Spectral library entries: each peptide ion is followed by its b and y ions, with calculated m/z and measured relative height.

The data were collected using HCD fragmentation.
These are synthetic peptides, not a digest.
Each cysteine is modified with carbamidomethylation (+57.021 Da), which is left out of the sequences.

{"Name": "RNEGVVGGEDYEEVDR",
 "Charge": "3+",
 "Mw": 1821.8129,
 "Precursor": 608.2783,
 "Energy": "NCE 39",
 "ions": [[175.119,0.61,"y1"],[229.111,0.02,"b4++"],[271.151,0.07,"b2"],[290.146,0.17,"y2"],[328.180,0.01,"b6++"],[389.214,0.29,"y3"],[400.194,0.18,"b3"],[457.215,0.47,"b4"],[518.257,0.52,"y4"],[556.284,1.00,"b5"],[647.299,0.56,"y5"],[655.352,0.33,"b6"],[712.374,0.15,"b7"],[769.395,0.20,"b8"],[810.363,0.50,"y6"],[898.438,0.10,"b9"],[925.390,0.31,"y7"],[1013.465,0.38,"b10"],[1054.432,0.04,"y8"],[1111.454,0.06,"y9"],[1168.475,0.22,"y10"]]}

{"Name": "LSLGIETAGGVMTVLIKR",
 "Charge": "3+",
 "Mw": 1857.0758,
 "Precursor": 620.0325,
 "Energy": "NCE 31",
 "ions": [[175.119,0.47,"y1"],[201.123,0.58,"b2"],[303.214,0.07,"y2"],[371.229,0.20,"b4"],[416.298,0.16,"y3"],[430.773,0.10,"y7++"],[508.818,0.08,"y9++"],[529.382,0.25,"y4"],[537.329,0.23,"y10++"],[572.847,0.33,"y11++"],[623.371,0.59,"y12++"],[628.450,0.09,"y5"],[687.892,1.00,"y13++"],[729.498,0.31,"y6"],[744.434,0.31,"y14++"],[772.945,0.98,"y15++"],[829.487,0.34,"y16++"],[860.539,0.52,"y7"],[873.003,0.37,"y17++"],[1016.628,0.15,"y9"],[1073.650,0.46,"y10"],[1144.687,0.22,"y11"],[1245.735,0.11,"y12"],[1374.777,0.09,"y13"]]}

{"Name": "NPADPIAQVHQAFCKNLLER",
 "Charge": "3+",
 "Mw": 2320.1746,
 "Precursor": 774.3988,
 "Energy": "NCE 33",
 "ions": [[175.119,0.22,"y1"],[212.103,0.38,"b2"],[283.140,0.16,"b3"],[398.167,0.17,"b4"],[644.373,0.05,"y5"],[708.364,0.20,"y11++"],[821.928,0.10,"y13++"],[857.446,0.33,"y14++"],[913.988,0.11,"y15++"],[932.498,0.13,"y7"],[962.515,1.00,"y16++"],[1020.028,0.30,"y17++"],[1055.547,0.10,"y18++"],[1079.567,0.19,"y8"],[1150.604,0.27,"y9"],[1278.662,0.15,"y10"],[1415.721,0.27,"y11"]]}

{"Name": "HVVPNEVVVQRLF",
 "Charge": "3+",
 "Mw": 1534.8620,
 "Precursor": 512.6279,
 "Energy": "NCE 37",
 "ions": [[166.086,0.51,"y1"],[217.132,0.02,"b4++"],[237.135,0.29,"b2"],[274.153,0.03,"b5++"],[279.170,0.02,"y2"],[336.203,0.94,"b3"],[338.674,0.10,"b6++"],[433.256,0.04,"b4"],[435.271,0.11,"y3"],[547.299,0.36,"b5"],[563.330,0.50,"y4"],[662.398,0.84,"y5"],[676.341,0.74,"b6"],[761.467,1.00,"y6"],[775.410,0.15,"b7"],[860.535,0.10,"y7"],[874.478,0.03,"b8"]]}

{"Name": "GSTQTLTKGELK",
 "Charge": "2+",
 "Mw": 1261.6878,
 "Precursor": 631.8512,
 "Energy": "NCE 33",
 "ions": [[147.113,1.00,"y1"],[260.197,0.56,"y2"],[446.261,0.37,"y4"],[509.301,0.13,"y9++"],[559.824,0.27,"y10++"],[574.356,0.23,"y5"],[603.340,0.12,"y11++"],[675.404,0.55,"y6"],[788.488,0.48,"y7"],[889.535,0.82,"y8"],[1003.505,0.22,"b10"],[1017.594,0.26,"y9"],[1116.589,0.12,"b11"]]}

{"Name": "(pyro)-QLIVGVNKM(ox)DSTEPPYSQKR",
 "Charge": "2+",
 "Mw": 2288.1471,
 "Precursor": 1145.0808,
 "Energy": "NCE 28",
 "ions": [[175.119,0.20,"y1"],[303.214,0.04,"y2"],[338.207,0.10,"b3"],[431.272,0.04,"y3"],[437.276,0.11,"b4"],[494.297,0.29,"b5"],[518.305,0.08,"y4"],[593.366,0.06,"b6"],[778.421,0.06,"y6"],[791.880,0.05,"y13++"],[848.902,0.13,"y14++"],[875.473,1.00,"y7"],[898.436,0.03,"y15++"],[926.947,0.19,"y16++"],[976.481,0.10,"y17++"],[1004.516,0.08,"y8"],[1033.023,0.03,"y18++"],[1097.566,0.14,"b10"],[1105.564,0.12,"y9"],[1192.596,0.24,"y10"],[1307.623,0.10,"y11"],[1414.688,0.14,"b13"],[1454.658,0.07,"y12"],[1582.753,0.02,"y13"],[1696.796,0.06,"y14"]]}

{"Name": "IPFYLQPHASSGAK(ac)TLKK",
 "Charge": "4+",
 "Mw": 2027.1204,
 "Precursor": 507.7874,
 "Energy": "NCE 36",
 "ions": [[147.113,0.23,"y1"],[211.144,0.10,"b2"],[244.166,0.01,"y6+++"],[245.173,0.02,"y4++"],[275.208,0.22,"y2"],[330.226,0.07,"y5++"],[365.745,0.01,"y6++"],[388.292,0.08,"y3"],[394.255,0.02,"y7++"],[422.910,0.02,"y12+++"],[437.771,0.04,"y8++"],[481.287,0.02,"y9++"],[489.340,0.30,"y4"],[516.806,0.07,"y10++"],[521.276,0.13,"b4"],[585.336,0.34,"y11++"],[633.862,1.00,"y12++"],[634.360,0.52,"b5"],[639.019,0.02,"y17+++"],[659.445,0.11,"y5"],[697.891,0.06,"y13++"],[730.482,0.04,"y6"],[754.433,0.22,"y14++"],[787.504,0.09,"y7"],[835.965,0.17,"y15++"],[874.536,0.10,"y8"],[909.499,0.06,"y16++"],[961.568,0.24,"y9"],[1032.605,0.25,"y10"],[1169.664,0.06,"y11"],[1266.716,0.24,"y12"]]}

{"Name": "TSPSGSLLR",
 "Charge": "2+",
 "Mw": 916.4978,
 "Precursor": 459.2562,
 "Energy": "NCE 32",
 "ions": [[175.119,0.12,"y1"],[189.087,0.14,"b2"],[288.203,0.03,"y2"],[365.216,0.64,"y7++"],[401.287,0.03,"y3"],[408.732,0.02,"y8++"],[488.319,0.05,"y4"],[545.341,0.40,"y5"],[632.373,1.00,"y6"],[729.425,0.67,"y7"],[816.457,0.02,"y8"]]}

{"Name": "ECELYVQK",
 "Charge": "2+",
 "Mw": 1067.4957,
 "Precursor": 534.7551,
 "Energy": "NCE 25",
 "ions": [[147.113,0.20,"y1"],[275.171,0.28,"y2"],[290.081,0.15,"b2"],[374.240,0.49,"y3"],[419.123,0.06,"b3"],[470.234,0.12,"y7++"],[532.207,0.03,"b4"],[537.303,1.00,"y4"],[650.387,0.41,"y5"],[695.271,0.03,"b5"],[779.430,0.59,"y6"],[794.339,0.02,"b6"],[922.398,0.01,"b7"],[939.460,0.03,"y7"]]}

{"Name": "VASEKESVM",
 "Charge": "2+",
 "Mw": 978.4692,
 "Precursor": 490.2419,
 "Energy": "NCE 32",
 "ions": [[150.058,1.00,"y1"],[171.113,0.77,"b2"],[249.127,0.07,"y2"],[258.145,0.17,"b3"],[366.182,0.02,"b7++"],[387.187,0.09,"b4"],[465.201,0.02,"y4"],[515.282,0.04,"b5"],[593.296,0.23,"y5"],[644.325,0.09,"b6"],[722.339,0.07,"y6"],[731.357,0.46,"b7"],[809.371,0.54,"y7"],[830.425,0.08,"b8"],[880.408,0.28,"y8"]]}

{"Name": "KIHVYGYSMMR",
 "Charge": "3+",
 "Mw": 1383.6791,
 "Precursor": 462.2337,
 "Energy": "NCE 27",
 "ions": [[175.119,0.14,"y1"],[239.660,0.02,"b4++"],[262.620,0.03,"y4++"],[306.159,0.20,"y2"],[321.192,0.10,"b5++"],[349.703,0.07,"b6++"],[379.245,0.24,"b3"],[431.235,0.16,"b7++"],[437.200,0.33,"y3"],[454.194,0.03,"y7++"],[478.314,0.22,"b4"],[524.232,1.00,"y4"],[572.257,0.07,"y9++"],[687.295,0.22,"y5"],[698.398,0.12,"b6"],[744.317,0.76,"y6"],[907.380,0.27,"y7"],[948.494,0.02,"b8"],[1006.448,0.07,"y8"]]}

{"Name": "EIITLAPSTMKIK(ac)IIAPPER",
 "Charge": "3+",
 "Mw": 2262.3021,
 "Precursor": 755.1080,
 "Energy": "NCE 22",
 "ions": [[243.134,0.11,"b2"],[356.218,0.07,"b3"],[457.266,0.06,"b4"],[498.267,0.23,"y4"],[569.304,0.08,"y5"],[570.350,0.06,"b5"],[603.882,0.02,"y10++"],[641.387,0.16,"b6"],[669.402,0.02,"y11++"],[682.388,0.09,"y6"],[719.926,0.02,"y12++"],[734.926,0.04,"b13++"],[763.442,0.02,"y13++"],[791.468,0.04,"b14++"],[795.472,0.06,"y7"],[811.969,1.00,"y14++"],[847.487,0.55,"y15++"],[883.528,0.02,"b16++"],[904.029,0.16,"y16++"],[954.553,0.26,"y17++"],[965.578,0.02,"y8"],[1011.095,0.18,"y18++"],[1298.739,0.01,"b12"]]}